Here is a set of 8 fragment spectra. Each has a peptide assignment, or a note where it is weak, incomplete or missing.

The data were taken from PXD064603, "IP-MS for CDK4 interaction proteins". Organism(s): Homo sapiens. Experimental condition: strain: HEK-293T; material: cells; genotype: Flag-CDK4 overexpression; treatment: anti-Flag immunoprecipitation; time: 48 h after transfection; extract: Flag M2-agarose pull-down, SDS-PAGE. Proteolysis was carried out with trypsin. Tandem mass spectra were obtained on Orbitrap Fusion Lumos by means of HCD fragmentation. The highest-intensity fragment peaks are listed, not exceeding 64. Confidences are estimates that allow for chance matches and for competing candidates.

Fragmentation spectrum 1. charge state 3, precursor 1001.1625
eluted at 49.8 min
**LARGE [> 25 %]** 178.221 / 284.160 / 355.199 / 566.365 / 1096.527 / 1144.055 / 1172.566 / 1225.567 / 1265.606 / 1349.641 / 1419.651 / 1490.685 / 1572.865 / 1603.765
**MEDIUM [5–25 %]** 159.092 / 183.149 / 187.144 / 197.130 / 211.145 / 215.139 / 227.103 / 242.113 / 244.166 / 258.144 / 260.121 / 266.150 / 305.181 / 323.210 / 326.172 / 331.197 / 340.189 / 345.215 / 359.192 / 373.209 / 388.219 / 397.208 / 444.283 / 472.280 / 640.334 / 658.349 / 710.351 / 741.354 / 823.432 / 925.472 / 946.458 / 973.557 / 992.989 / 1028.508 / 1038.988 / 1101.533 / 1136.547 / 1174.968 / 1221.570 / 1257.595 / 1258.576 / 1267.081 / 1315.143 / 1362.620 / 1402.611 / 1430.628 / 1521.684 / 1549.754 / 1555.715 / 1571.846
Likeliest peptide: ITSAVWGPLGE[Methyl]C[Carbamidomethyl]IIAGHESGELNQYSAK (highly likely, 85%); alternatively none of these (less likely, 15%)
Modified residues: methylation on E11 and carbamidomethylation on C12 | Calculated monoisotopic mass: 3000.4651 Da | Share of listed intensity explained: 55% | Protein's organism: Homo sapiens | Stretches of unproven order: I1-T2, S3-A4, P8-L9, G10-I13, S19-E21, N23-Y25, S26-K28
Peaks accounted for: {"y3": 305.18, "y6": 710.35, "y7": 823.43, "y10": 1096.53, "y11": 1225.57, "y12": 1362.62, "y13": 1419.65, "y14": 1490.69, "y15": 1603.77, "y19++": 1038.99, "y21++": 1144.06, "y22++": 1172.57, "y23++": 1265.61, "y24++": 1315.14, "b2": 215.14, "b4": 373.21, "b5": 472.28, "b6": 658.35, "y13-NH3": 1402.61, "b2-H2O": 197.13, "b3-H2O": 284.16, "b4-H2O": 355.20, "a2": 187.14, "a4": 345.22, "a5": 444.28, "internal PL-CO": 183.15, "internal PL": 211.15, "internal SAV": 258.14, "internal TSAV": 359.19, "imm(W)": 159.09}

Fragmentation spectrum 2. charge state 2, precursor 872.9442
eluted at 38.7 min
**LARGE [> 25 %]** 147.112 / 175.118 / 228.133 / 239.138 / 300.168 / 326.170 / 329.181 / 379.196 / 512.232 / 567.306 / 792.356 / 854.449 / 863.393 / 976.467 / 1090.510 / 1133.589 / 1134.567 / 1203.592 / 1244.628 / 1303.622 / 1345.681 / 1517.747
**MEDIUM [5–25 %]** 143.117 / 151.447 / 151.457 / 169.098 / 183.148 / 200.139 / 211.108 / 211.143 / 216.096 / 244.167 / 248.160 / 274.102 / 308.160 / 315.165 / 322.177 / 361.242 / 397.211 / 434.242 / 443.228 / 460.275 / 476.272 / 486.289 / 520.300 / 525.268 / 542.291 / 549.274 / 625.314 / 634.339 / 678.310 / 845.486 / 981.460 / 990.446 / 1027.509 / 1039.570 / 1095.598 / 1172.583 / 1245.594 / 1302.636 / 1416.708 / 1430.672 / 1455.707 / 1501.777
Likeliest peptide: VQTNVLNIANEDC[Propionamide]IK (about even, 40%); alternatively none of these (about even, 60%)
Peaks accounted for: {"y1": 147.11, "y3": 434.24, "y4": 549.27, "y5": 678.31, "y6": 792.36, "y7": 863.39, "y8": 976.47, "y9": 1090.51, "y10": 1203.59, "y12": 1416.71, "y13": 1517.75, "b2": 228.13, "b3": 329.18, "b4": 443.23, "b5": 542.29, "b2-NH3": 211.11, "b5-NH3": 525.27, "a2": 200.14, "internal TN": 216.10, "internal TNV": 315.17}

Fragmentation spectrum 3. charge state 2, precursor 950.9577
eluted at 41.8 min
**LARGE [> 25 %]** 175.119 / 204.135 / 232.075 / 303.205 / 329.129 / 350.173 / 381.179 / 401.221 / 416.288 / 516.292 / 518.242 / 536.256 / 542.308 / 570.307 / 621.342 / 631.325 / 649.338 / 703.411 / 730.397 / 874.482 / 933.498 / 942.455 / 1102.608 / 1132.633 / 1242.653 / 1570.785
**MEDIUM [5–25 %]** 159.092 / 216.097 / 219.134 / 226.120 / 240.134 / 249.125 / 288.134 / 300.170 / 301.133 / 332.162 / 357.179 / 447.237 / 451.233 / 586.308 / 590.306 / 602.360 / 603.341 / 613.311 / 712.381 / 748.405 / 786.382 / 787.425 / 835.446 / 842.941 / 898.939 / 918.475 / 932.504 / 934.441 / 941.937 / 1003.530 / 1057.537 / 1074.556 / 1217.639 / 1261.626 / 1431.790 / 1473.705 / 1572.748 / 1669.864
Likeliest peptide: AC[Carbamidomethyl]VPGC[Propionamide]PAAEPSPASFLR (about even, 40%); alternatively none of these (about even, 60%)
Peaks accounted for: {"y1": 175.12, "y8": 874.48, "y9": 1003.53, "y10": 1074.56, "y12": 1242.65, "y14": 1473.71, "y15": 1570.79, "y16": 1669.86, "b2": 232.08, "y10-NH3": 1057.54, "y12-NH3++": 613.31, "precursor-H2O++": 941.94, "precursor-NH3++": 942.46, "internal PAA": 240.13, "internal PGC[Propionamide]": 329.13}

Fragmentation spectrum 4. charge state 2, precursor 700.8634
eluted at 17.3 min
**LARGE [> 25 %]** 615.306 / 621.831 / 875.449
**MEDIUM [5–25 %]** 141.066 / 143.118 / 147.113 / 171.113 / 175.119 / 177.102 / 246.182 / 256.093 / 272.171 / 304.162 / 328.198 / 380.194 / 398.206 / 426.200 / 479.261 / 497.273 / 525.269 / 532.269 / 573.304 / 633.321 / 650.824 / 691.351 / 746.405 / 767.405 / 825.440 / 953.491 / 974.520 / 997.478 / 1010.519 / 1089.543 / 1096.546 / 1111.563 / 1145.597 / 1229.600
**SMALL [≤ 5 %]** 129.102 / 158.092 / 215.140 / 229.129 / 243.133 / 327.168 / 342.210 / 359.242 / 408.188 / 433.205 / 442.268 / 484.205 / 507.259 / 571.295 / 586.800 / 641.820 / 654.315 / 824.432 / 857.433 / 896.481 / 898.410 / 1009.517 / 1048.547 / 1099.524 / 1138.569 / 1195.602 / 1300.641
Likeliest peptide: SAPPC[Propionamide]ANSTVGVVK (less likely, 35%); alternatively none of these (more likely than not, 65%)
Peaks accounted for: {"y1": 147.11, "y2": 246.18, "y10": 1048.55, "y11": 1145.60, "y11++": 573.30, "y12++": 621.83, "y1-H2O": 129.10, "b2-H2O": 141.07}

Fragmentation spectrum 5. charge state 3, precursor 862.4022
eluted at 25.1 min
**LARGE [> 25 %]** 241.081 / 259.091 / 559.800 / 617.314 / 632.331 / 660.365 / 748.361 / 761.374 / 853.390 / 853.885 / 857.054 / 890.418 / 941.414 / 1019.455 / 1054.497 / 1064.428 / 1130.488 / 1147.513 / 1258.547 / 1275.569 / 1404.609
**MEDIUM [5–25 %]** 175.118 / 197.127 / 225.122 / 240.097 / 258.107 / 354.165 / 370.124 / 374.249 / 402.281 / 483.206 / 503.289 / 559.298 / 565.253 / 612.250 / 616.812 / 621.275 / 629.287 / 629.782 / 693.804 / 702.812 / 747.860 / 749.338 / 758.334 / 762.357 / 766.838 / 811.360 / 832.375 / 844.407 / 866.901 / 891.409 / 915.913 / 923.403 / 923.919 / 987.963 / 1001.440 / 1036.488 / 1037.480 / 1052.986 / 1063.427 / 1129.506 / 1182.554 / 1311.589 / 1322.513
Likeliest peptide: QLEEE[Dehydrated]KNSLQEQQEEEEEARK (more likely than not, 70%); alternatively QLEE[Dehydrated]EKNSLQEQQEEEEEARK (less likely, 10%); alternatively none of these (less likely, 20%)
Protein's organism: Homo sapiens
Peaks accounted for for the leading candidate: {"y3": 374.25, "y4": 503.29, "y5": 632.33, "y6": 761.37, "y7": 890.42, "y8": 1019.46, "y9": 1147.51, "y10": 1275.57, "y11": 1404.61, "y11++": 702.81, "y12++": 766.84, "y14++": 866.90, "y15++": 923.92, "y16++": 987.96, "b7": 853.39, "y8-H2O": 1001.44, "y9-H2O": 1129.51, "y9-NH3": 1130.49, "y9-H2O++": 565.25, "y10-NH3": 1258.55, "y10-H2O++": 629.29, "y10-NH3++": 629.78, "y11-H2O++": 693.80, "y12-NH3++": 758.33, "b2-NH3": 225.12, "b3-NH3": 354.17, "b4-NH3": 483.21, "b8-NH3": 923.40, "b9-NH3": 1036.49, "internal QE-H2O": 240.10, "internal EE[Dehydrated]": 241.08, "internal QE": 258.11, "internal EE": 259.09, "internal EEE[Dehydrated]": 370.12}

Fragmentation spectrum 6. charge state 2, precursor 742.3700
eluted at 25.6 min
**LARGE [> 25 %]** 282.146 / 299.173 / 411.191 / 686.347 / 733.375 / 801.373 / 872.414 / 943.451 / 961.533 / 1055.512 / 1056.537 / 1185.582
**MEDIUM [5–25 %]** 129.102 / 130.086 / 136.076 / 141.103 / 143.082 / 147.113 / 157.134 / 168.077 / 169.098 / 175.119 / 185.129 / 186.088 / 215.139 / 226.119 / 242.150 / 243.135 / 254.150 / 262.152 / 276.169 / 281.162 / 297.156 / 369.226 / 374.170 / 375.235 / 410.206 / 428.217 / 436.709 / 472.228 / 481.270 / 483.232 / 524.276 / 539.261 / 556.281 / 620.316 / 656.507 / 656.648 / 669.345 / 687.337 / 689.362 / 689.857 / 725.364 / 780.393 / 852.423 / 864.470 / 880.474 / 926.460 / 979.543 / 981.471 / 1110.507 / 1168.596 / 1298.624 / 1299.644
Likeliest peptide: QGLELAADC[Propionamide]HLSR (more likely than not, 75%); alternatively none of these (less likely, 25%)
Peaks accounted for: {"y1": 175.12, "y2": 262.15, "y3": 375.24, "y5": 686.35, "y6": 801.37, "y7": 872.41, "y7++": 436.71, "y8": 943.45, "y8++": 472.23, "y9": 1056.54, "y10": 1185.58, "b2": 186.09, "b3": 299.17, "b4": 428.22, "y12-H2O++": 669.35, "b2-H2O": 168.08, "b3-H2O": 281.16, "b3-NH3": 282.15, "b4-H2O": 410.21, "b4-NH3": 411.19, "b5-NH3": 524.28, "b8-H2O": 780.39, "precursor-H2O++": 733.38, "internal AA": 143.08, "internal LA-CO": 157.13, "internal LA": 185.13, "internal LE-CO": 215.14, "internal LE": 243.14}

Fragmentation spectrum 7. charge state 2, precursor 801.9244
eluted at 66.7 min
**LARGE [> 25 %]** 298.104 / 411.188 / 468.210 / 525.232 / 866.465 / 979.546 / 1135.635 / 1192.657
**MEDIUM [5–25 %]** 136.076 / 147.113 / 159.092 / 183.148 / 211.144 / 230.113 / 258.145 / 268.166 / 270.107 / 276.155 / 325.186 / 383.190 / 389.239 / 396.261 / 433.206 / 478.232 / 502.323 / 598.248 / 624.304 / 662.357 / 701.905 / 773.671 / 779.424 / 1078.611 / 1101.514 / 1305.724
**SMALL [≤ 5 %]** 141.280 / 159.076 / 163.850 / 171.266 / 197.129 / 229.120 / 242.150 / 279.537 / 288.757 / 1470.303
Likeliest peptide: [Formyl]-GDPLGGVISNYLLEK (highly likely, 90%)
Modified residues: formylation on the N-terminus | Calculated monoisotopic mass: 1601.8301 Da | Share of listed intensity explained: 88% | Protein's organism: Homo sapiens | Stretches of unproven order: G1-D2, N10-Y11
Peaks accounted for: {"y1": 147.11, "y2": 276.16, "y3": 389.24, "y4": 502.32, "y6": 779.42, "y7": 866.47, "y8": 979.55, "y9": 1078.61, "y10": 1135.64, "y11": 1192.66, "y12": 1305.72, "y13++": 701.91, "b3": 298.10, "b4": 411.19, "b5": 468.21, "b6": 525.23, "b7": 624.30, "b11": 1101.51, "y2-H2O": 258.15, "a3": 270.11, "a4": 383.19, "internal PL-CO": 183.15, "internal PL": 211.14, "internal PLG": 268.17, "internal PLGG": 325.19, "internal ISNY": 478.23, "imm(Y)": 136.08}

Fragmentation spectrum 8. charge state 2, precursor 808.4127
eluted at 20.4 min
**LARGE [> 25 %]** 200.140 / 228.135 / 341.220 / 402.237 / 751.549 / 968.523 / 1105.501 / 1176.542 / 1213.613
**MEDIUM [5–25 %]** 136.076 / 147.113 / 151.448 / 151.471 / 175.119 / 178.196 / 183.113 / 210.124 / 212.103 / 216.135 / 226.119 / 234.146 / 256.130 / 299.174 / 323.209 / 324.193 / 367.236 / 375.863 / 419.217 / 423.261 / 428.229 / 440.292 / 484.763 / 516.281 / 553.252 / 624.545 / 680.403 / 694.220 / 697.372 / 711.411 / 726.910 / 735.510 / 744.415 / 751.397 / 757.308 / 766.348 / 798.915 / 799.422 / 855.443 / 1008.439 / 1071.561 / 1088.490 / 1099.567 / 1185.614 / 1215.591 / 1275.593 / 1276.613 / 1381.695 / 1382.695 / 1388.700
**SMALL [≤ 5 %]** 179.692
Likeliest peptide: QVLVAPGNAGTAC[Carbamidomethyl]SE[Methyl]K (less likely, 35%); alternatively none of these (more likely than not, 65%)
Peaks accounted for: {"y1": 147.11, "y7": 766.35, "y10": 1008.44, "y11": 1105.50, "y11++": 553.25, "y12": 1176.54, "y13": 1275.59, "y14": 1388.70, "b2": 228.14, "b3": 341.22, "b4": 440.29, "y11-NH3": 1088.49, "b2-H2O": 210.12, "b3-H2O": 323.21, "b3-NH3": 324.19, "b4-NH3": 423.26, "a2": 200.14, "precursor-H2O++": 799.42, "internal APG": 226.12}